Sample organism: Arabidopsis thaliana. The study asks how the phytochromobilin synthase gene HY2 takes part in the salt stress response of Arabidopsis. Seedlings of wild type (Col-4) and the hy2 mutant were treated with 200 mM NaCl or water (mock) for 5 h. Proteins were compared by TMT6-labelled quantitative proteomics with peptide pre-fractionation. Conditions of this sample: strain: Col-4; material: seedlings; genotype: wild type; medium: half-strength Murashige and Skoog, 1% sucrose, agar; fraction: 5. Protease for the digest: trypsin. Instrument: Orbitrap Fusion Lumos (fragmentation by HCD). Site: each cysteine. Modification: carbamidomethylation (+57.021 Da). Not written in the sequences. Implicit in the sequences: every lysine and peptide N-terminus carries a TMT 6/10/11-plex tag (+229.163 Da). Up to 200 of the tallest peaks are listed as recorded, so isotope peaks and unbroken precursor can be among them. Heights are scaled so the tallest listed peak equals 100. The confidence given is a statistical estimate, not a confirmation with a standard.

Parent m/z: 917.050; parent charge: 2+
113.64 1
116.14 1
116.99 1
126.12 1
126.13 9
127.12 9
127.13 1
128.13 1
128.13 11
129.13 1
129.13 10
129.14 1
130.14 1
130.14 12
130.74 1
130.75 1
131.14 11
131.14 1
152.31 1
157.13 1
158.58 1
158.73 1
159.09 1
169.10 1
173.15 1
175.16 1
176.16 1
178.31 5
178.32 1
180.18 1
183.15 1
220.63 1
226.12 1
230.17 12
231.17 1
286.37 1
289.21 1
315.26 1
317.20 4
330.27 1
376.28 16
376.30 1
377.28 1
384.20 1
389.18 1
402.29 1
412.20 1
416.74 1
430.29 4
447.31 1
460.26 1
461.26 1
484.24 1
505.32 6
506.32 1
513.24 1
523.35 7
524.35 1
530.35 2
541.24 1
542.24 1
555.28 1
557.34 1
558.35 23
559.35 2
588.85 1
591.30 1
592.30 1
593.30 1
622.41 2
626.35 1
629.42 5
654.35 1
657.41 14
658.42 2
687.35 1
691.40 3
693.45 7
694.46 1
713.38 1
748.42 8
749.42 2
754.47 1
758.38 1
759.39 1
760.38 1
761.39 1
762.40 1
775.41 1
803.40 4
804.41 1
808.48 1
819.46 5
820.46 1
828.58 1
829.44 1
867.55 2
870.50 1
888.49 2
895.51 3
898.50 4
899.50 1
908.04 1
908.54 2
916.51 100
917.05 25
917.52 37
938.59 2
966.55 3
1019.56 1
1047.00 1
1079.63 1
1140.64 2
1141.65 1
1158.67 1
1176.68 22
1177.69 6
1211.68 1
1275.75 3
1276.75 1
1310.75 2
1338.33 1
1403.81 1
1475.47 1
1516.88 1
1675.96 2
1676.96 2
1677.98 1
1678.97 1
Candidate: SLQVPIASDAVFK
Confidence in the match: 0.99
Explained intensity: 53% | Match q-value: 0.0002 | Protein: Inosine-5'-monophosphate dehydrogenase 2 (At1g16350, Q9SA34) | Taxon: Arabidopsis thaliana | Neutral mass: 1832.085 Da
Peaks accounted for:
m/z 917.05: p++
m/z 558.35: b3
m/z 1176.68: y9
m/z 376.28: y1
m/z 657.41: b4
m/z 230.17: intact tag
m/z 130.14: reporter ion
m/z 131.14: reporter ion
m/z 128.13: reporter ion
m/z 129.13: reporter ion
m/z 127.12: reporter ion
m/z 126.13: reporter ion
m/z 693.45: y4
m/z 523.35: y2
m/z 1177.69: y9 isotope
m/z 629.42: a4
m/z 430.29: b2
m/z 317.20: b1
m/z 966.55: y7
m/z 1275.75: y10
m/z 895.51: y6
m/z 1310.75: b11
m/z 530.35: a3
m/z 559.35: b3 isotope
m/z 1140.64: b9
m/z 867.55: b6
m/z 622.41: y3
m/z 938.59: b7
m/z 908.54: p-H2O++ isotope
m/z 658.42: b4 isotope
m/z 908.04: p-H2O++
m/z 1211.68: b10
m/z 808.48: y5
m/z 402.29: a2
m/z 1079.63: y8
m/z 1276.75: y10 isotope
m/z 1403.81: y11
m/z 1158.67: y9-H2O
m/z 1516.88: y12
m/z 555.28: int. PIASDA
m/z 130.14: reporter ion
m/z 524.35: y2 isotope
m/z 289.21: a1
m/z 377.28: y1 isotope
m/z 694.46: y4 isotope
m/z 231.17: intact tag isotope
m/z 129.13: reporter ion
m/z 1141.65: b9 isotope
m/z 588.85: y9++
m/z 126.12: reporter ion
m/z 128.13: reporter ion
m/z 484.24: int. PIASD
m/z 754.47: b5
m/z 127.13: reporter ion
m/z 131.14: reporter ion
m/z 129.14: reporter ion